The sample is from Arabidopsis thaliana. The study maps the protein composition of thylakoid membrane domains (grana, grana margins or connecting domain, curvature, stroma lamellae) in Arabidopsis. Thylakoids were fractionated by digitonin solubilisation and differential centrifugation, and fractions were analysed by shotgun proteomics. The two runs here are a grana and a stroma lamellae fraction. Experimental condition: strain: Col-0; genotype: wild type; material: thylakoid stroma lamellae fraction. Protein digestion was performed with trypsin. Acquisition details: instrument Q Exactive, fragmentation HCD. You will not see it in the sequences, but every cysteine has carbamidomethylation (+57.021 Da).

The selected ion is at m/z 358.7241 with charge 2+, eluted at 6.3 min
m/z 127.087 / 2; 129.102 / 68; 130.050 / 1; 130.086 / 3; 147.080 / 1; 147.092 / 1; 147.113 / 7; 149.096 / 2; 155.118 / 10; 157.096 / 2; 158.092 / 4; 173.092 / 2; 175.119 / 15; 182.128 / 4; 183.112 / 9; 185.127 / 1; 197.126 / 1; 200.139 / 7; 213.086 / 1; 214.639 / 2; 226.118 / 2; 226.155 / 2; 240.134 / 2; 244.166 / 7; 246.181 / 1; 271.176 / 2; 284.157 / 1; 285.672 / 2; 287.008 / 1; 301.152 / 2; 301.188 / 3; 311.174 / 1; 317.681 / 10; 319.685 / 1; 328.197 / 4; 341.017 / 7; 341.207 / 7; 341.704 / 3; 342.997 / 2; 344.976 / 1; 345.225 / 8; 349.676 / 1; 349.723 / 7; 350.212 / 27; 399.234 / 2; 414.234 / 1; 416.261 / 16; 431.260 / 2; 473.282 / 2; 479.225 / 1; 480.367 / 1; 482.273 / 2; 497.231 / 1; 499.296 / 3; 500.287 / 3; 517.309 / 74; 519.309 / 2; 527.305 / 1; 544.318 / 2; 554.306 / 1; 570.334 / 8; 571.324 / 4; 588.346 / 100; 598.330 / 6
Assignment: KATAGLR
Confidence: 99%
PTMs: none
Molecular formula: C30H57N11O9
Intensity explained: 62%
Bonds covered: 5 of 6
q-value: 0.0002
Fragment annotation:
m/z 175.119: y1 +R
m/z 345.225: y3 +GL
m/z 416.261: y4 +A
m/z 517.309: y5 +T
m/z 588.346: y6 +A
m/z 200.139: b2 +KA
m/z 301.188: b3 +T
m/z 158.092: y1-NH3
m/z 271.176: y2-NH3
m/z 328.197: y3-NH3
m/z 399.234: y4-NH3
m/z 499.296: y5-H2O
m/z 500.287: y5-NH3
m/z 570.334: y6-H2O
m/z 571.324: y6-NH3
m/z 285.672: y6-H2O++
m/z 182.128: b2-H2O
m/z 183.112: b2-NH3
m/z 284.157: b3-NH3
m/z 350.212: precursor-NH3++
m/z 173.092: int AT
m/z 301.152: int ATAG